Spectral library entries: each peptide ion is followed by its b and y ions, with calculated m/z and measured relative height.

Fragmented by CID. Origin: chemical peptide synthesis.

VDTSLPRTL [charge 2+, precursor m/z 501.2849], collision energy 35
215.103 | 92 (b2)
233.150 | 15 (y2)
243.655 | 3 (y4++)
300.197 | 16 (y5++)
316.150 | 67 (b3)
343.713 | 1 (y6++)
385.214 | 529 (b7++)
389.251 | 24 (y3)
394.237 | 133 (y7++)
403.182 | 26 (b4)
435.738 | 28 (b8++)
486.303 | 999 (y4)
516.266 | 425 (b5)
599.388 | 194 (y5)
613.319 | 7 (b6)
686.420 | 140 (y6)
769.420 | 30 (b7)
787.467 | 202 (y7)
870.468 | 14 (b8)
902.494 | 22 (y8)

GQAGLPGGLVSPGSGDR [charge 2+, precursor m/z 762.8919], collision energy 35
257.124 | 6 (b3)
290.146 | 2 (y2)
314.146 | 5 (b4)
347.167 | 5 (y3)
387.691 | 1 (y8++)
427.230 | 172 (b5)
434.199 | 2 (y4)
491.221 | 4 (y5)
524.283 | 7 (b6)
549.781 | 121 (y12++)
581.304 | 10 (b7)
588.274 | 173 (y6)
606.323 | 20 (y13++)
634.833 | 15 (y14++)
638.326 | 11 (b8)
670.352 | 67 (y15++)
675.306 | 226 (y7)
734.381 | 13 (y16++)
751.410 | 28 (b9)
774.374 | 62 (y8)
850.478 | 125 (b10)
887.458 | 21 (y9)
937.510 | 103 (b11)
944.480 | 25 (y10)
1001.501 | 23 (y11)
1034.563 | 1 (b12)
1091.584 | 3 (b13)
1098.554 | 999 (y12)
1178.616 | 6 (b14)
1211.638 | 8 (y13)
1235.638 | 1 (b15)
1268.659 | 21 (y14)
1339.696 | 10 (y15)
1350.665 | 6 (b16)

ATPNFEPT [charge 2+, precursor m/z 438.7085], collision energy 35
173.092 | 370 (b2)
217.118 | 62 (y2)
270.145 | 7 (b3)
346.161 | 278 (y3)
384.188 | 23 (b4)
493.229 | 20 (y4)
531.256 | 363 (b5)
607.272 | 16 (y5)
660.299 | 85 (b6)
704.325 | 999 (y6)
757.352 | 8 (b7)
805.373 | 1 (y7)

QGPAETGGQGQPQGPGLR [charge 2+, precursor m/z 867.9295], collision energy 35
283.140 | 1 (b3)
288.203 | 3 (y2)
345.224 | 2 (y3)
354.177 | 7 (b4)
442.277 | 74 (y4)
455.249 | 4 (y9++)
483.220 | 16 (b5)
499.299 | 161 (y5)
519.278 | 2 (y10++)
576.299 | 2 (y12++)
584.267 | 8 (b6)
627.357 | 32 (y6)
641.289 | 16 (b7)
691.345 | 25 (y14++)
698.310 | 15 (b8)
724.410 | 999 (y7)
726.863 | 10 (y15++)
775.390 | 167 (y16++)
803.900 | 27 (y17++)
826.369 | 45 (b9)
852.469 | 52 (y8)
883.390 | 19 (b10)
909.490 | 215 (y9)
1011.449 | 135 (b11)
1037.549 | 43 (y10)
1094.570 | 75 (y11)
1108.502 | 7 (b12)
1151.592 | 154 (y12)
1236.560 | 42 (b13)
1252.639 | 188 (y13)
1293.582 | 18 (b14)
1381.682 | 22 (y14)
1390.635 | 1 (b15)
1447.656 | 2 (b16)
1452.719 | 3 (y15)
1549.772 | 1 (y16)
1560.740 | 14 (b17)
1606.793 | 1 (y17)

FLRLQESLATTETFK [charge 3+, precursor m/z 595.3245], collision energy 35
198.118 | 2 (y3++)
209.134 | 8 (b3++)
261.160 | 42 (b2)
262.639 | 9 (y4++)
294.181 | 31 (y2)
313.163 | 29 (y5++)
329.705 | 52 (b5++)
363.687 | 37 (y6++)
394.227 | 100 (b6++)
395.229 | 70 (y3)
399.206 | 73 (y7++)
417.261 | 31 (b3)
437.743 | 321 (b7++)
455.748 | 49 (y8++)
494.285 | 950 (b8++)
499.264 | 30 (y9++)
524.271 | 260 (y4)
529.803 | 676 (b9++)
530.345 | 443 (b4)
563.785 | 159 (y10++)
580.327 | 462 (b10++)
625.319 | 315 (y5)
630.851 | 59 (b11++)
658.404 | 97 (b5)
684.356 | 40 (y12++)
695.372 | 63 (b12++)
726.367 | 885 (y6)
745.896 | 97 (b13++)
762.407 | 100 (y13++)
787.446 | 152 (b6)
797.404 | 999 (y7)
819.430 | 142 (b14++)
874.478 | 221 (b7)
910.488 | 85 (y8)
987.562 | 132 (b8)
997.520 | 20 (y9)
1058.599 | 35 (b9)
1126.563 | 13 (y10)
1260.695 | 7 (b11)

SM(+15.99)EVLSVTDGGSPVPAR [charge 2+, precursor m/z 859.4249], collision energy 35
343.209 | 364 (y3)
428.220 | 25 (y9++)
463.186 | 116 (b4)
528.278 | 13 (y11++)
539.330 | 340 (y5)
576.270 | 151 (b5)
626.362 | 42 (y6)
628.336 | 62 (y13++)
663.302 | 254 (b6)
683.383 | 86 (y7)
740.405 | 403 (y8)
742.391 | 92 (y15++)
762.370 | 254 (b7)
815.909 | 186 (y16++)
855.432 | 18 (y9)
863.418 | 33 (b8)
956.480 | 999 (y10)
978.445 | 188 (b9)
1035.466 | 25 (b10)
1055.548 | 204 (y11)
1142.580 | 453 (y12)
1179.520 | 142 (b12)
1255.664 | 260 (y13)
1354.733 | 44 (y14)
1375.641 | 431 (b14)
1472.694 | 6 (b15)
1483.775 | 17 (y15)
1543.731 | 124 (b16)

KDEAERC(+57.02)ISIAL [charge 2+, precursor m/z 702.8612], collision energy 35
203.139 | 9 (y2)
244.129 | 28 (b2)
316.223 | 33 (y3)
365.180 | 2 (b6++)
373.172 | 27 (b3)
403.255 | 19 (y4)
444.209 | 11 (b4)
445.195 | 28 (b7++)
481.260 | 8 (y8++)
501.737 | 119 (b8++)
516.339 | 19 (y5)
545.253 | 233 (b9++)
573.251 | 63 (b5)
601.795 | 999 (b10++)
637.314 | 773 (b11++)
729.353 | 28 (b6)
832.471 | 57 (y7)
889.383 | 24 (b7)
961.514 | 34 (y8)
1002.467 | 181 (b8)
1032.551 | 62 (y9)
1089.499 | 71 (b9)
1161.593 | 84 (y10)
1202.583 | 51 (b10)
1273.620 | 13 (b11)
1276.620 | 93 (y11)

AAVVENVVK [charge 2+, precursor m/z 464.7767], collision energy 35
143.081 | 90 (b2)
147.113 | 51 (y1)
230.150 | 1 (y4++)
242.150 | 353 (b3)
246.181 | 66 (y2)
294.671 | 1 (y5++)
341.218 | 170 (b4)
344.205 | 7 (y6++)
345.250 | 14 (y3)
393.740 | 999 (y7++)
429.258 | 44 (y8++)
459.293 | 83 (y4)
470.261 | 5 (b5)
584.304 | 9 (b6)
588.335 | 595 (y5)
683.372 | 51 (b7)
687.404 | 976 (y6)
782.441 | 145 (b8)
786.472 | 580 (y7)
857.509 | 15 (y8)